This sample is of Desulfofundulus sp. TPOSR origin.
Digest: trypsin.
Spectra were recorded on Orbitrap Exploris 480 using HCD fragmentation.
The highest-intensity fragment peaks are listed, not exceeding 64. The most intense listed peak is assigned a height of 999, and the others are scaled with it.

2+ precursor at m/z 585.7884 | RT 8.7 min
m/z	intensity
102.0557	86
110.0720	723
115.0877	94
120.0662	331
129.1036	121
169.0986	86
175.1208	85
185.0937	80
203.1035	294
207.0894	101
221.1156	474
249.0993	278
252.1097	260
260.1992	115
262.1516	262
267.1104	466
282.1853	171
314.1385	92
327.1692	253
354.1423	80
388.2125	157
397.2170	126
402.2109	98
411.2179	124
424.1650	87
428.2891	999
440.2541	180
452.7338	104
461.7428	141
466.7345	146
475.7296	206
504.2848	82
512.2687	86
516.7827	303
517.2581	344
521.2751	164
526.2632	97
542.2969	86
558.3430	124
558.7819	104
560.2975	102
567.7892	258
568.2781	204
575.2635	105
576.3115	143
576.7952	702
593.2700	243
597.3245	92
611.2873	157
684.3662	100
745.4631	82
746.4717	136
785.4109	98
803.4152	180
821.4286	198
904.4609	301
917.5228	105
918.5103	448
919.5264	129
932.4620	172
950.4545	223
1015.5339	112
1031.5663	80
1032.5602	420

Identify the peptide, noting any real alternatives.
EHSKEPLETT
P(correct): 99%

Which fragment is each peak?
a1 (102.0557); imm. H (110.0720); y1 (120.0662); y2-H2O (203.1035); y2 (221.1156); b2-H2O (249.0993); b2 (267.1104); b3 (354.1423); b7-H2O++ (402.2109); b7++ (411.2179); y8++ (452.7338); b8-H2O++ (466.7345); b8++ (475.7296); y9-H2O++ (512.2687); b9-H2O++ (517.2581); y9++ (521.2751); b9++ (526.2632); y5 (560.2975); parent-H2O++ (576.7952); b5-H2O (593.2700); b5 (611.2873); b7-H2O (803.4152); b7 (821.4286); y8 (904.4609); b8-H2O (932.4620); b8 (950.4545)

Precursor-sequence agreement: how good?
Taking 585.7855 as the calculated m/z, the error equals +5.0 ppm.

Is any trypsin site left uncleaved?
The missed-cleavage count is 1, with no cut after K4.

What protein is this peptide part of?
NAD(P)-binding protein (GFC01_12500, A0A6N7IU69, Desulfofundulus thermobenzoicus), residues 279 to 288 (shared; other genes: 1).